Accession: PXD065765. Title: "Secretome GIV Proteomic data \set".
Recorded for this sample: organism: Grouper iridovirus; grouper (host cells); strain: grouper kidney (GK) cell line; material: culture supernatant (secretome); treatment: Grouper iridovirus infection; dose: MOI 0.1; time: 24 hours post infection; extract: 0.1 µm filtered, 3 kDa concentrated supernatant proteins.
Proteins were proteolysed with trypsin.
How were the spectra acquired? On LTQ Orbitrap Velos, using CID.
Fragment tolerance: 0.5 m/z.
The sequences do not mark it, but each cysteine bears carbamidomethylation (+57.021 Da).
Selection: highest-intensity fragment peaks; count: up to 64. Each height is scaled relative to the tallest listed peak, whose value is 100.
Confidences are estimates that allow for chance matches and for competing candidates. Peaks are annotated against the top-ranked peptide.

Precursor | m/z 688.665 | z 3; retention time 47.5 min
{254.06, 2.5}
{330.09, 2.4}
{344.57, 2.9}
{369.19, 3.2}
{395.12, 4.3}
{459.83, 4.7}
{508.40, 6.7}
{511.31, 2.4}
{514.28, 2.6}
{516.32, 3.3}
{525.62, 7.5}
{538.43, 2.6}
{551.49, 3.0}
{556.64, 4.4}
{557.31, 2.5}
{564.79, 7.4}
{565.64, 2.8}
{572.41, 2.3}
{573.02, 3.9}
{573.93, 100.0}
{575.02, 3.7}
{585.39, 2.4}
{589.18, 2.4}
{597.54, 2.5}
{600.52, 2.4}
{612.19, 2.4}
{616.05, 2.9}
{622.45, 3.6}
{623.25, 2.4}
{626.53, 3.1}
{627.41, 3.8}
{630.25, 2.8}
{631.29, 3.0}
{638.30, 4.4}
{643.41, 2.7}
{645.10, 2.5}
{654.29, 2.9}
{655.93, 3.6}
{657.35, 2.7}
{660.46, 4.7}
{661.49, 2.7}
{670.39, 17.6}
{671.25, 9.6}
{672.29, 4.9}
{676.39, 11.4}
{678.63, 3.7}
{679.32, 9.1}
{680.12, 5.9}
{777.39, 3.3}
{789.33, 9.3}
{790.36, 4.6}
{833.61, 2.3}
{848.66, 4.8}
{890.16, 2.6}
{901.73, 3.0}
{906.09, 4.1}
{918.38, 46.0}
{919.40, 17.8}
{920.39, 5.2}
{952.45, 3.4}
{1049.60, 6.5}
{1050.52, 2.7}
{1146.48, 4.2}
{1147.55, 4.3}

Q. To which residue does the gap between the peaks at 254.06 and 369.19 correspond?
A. Spacing 115.13 -> aspartate (D), residue mass 115.03.

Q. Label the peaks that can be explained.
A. y5 = 631.29 | y8 +YTG = 952.45 | y9 +P = 1049.60 | y10 +P = 1146.48 | y10++ = 573.93 | y15++ = 906.09 | b2 +RP = 254.06 | b3 +D = 369.19 | b5 +FC = 676.39 | b7 +LE = 918.38 | b8++ +P = 508.40 | y6-H2O = 670.39 | y7 or b6 = 789.33 | y6-H2O isotope = 671.25 | b7 isotope = 919.40 | y9 isotope = 1050.52

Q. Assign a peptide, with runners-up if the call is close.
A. RPDFCLEPPYTGPCKAR
Confidence in the match: firm, 99%
Competing matches: none close

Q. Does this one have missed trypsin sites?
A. The count is 1, after K15.

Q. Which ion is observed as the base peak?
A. Peak m/z 573.93 -> y10++: the last 10 residues (PPYTGPCKAR), charge 2+.

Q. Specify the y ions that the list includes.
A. y5, y8, y9, y10 and y15.